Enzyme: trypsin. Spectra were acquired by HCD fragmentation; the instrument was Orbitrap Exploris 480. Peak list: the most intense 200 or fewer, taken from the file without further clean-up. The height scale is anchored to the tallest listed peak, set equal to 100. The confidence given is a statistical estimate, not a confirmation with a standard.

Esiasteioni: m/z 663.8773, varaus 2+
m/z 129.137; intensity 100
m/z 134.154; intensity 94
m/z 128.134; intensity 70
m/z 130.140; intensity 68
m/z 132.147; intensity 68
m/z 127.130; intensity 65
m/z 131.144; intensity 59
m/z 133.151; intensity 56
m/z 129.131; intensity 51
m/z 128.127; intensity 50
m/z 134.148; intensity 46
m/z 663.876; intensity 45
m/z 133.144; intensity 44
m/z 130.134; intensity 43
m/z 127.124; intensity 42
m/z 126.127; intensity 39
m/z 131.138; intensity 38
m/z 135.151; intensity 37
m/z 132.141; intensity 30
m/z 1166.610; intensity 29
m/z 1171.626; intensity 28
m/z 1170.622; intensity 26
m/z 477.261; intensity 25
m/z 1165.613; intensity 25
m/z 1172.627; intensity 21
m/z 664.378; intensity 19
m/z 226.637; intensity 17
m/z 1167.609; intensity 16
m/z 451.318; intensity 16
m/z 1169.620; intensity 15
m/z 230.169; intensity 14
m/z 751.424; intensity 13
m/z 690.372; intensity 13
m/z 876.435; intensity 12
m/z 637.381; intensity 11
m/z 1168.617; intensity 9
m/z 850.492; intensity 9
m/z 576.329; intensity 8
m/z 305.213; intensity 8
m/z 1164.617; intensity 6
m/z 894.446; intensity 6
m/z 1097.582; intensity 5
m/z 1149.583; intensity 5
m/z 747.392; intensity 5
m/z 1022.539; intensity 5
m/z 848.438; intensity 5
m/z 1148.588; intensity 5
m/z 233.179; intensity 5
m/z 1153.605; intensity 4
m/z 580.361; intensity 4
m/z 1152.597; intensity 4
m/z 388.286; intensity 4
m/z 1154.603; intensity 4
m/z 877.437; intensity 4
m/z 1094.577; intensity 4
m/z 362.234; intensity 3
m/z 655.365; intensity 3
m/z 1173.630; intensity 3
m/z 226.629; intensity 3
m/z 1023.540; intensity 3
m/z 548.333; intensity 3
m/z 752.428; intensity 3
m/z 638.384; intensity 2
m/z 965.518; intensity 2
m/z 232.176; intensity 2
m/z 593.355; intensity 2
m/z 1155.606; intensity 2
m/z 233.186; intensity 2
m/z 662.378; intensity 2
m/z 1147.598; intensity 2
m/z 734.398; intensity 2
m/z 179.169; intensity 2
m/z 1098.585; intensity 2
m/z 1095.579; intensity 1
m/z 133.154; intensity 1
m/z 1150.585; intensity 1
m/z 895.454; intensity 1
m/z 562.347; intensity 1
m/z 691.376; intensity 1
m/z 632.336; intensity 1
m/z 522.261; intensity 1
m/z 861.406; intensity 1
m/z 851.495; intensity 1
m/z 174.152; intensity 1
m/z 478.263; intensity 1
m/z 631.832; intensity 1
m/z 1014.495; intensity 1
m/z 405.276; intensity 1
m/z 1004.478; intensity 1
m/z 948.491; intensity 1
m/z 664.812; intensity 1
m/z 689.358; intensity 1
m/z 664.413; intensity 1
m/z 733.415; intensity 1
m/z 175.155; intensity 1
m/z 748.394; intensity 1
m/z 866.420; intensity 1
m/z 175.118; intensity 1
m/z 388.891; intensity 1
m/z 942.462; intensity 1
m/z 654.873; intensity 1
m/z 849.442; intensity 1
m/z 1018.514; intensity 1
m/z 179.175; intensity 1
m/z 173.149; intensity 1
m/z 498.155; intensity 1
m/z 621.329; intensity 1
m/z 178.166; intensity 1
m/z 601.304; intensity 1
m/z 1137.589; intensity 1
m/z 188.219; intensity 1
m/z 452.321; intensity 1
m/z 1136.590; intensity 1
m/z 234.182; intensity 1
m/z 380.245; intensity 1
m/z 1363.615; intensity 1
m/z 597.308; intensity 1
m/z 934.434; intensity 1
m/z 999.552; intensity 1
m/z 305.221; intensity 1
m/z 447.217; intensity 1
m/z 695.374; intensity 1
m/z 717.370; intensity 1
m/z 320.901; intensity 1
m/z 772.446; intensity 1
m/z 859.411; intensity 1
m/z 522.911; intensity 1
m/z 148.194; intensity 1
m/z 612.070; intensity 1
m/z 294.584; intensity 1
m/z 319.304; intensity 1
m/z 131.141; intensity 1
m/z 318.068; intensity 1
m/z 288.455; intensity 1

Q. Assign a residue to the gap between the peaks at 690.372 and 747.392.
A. Delta = 57.020; match: glycine (G) (residue mass 57.021).

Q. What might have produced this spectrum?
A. [+304.2071]-GDVNGEK[+304.2071]
Match probability: 99%
Also possible: n/a

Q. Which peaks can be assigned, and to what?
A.
y1 451.318
y2 580.361
y3 637.381
y4 751.424
y5 850.492
y6 965.518
b1 362.234
b2 477.261
b3 576.329
b4 690.372
b5 747.392
b6 876.435
y2-H2O 562.347
y4-H2O 733.415
y4-NH3 734.398
y6-NH3 948.491
b6-NH3 859.411
a3 548.333
a4 662.378
a6 848.438
p-H2O++ 654.873
p-NH3++ 655.365
p++ 663.876
cleaved tag 305.213
reporter ion 126.127
reporter ion 127.124
reporter ion 127.130
reporter ion 128.127
reporter ion 128.134
reporter ion 129.131
reporter ion 129.137
reporter ion 130.134
reporter ion 130.140
reporter ion 131.138
reporter ion 131.141
reporter ion 131.144
reporter ion 132.141
reporter ion 132.147
reporter ion 133.144
reporter ion 133.151
reporter ion 133.154
reporter ion 134.148
reporter ion 134.154
reporter ion 135.151
y1 iso1 452.321
b2 iso1 478.263
y3 iso1 638.384
p++ iso1 664.378
b4 iso1 691.376
b5 iso1 748.394
y4 iso1 752.428
a6 iso1 849.442
y5 iso1 851.495
b6 iso1 877.437

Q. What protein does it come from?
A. Glutathione peroxidase 3 (Gpx3, P46412), residues 138 to 144.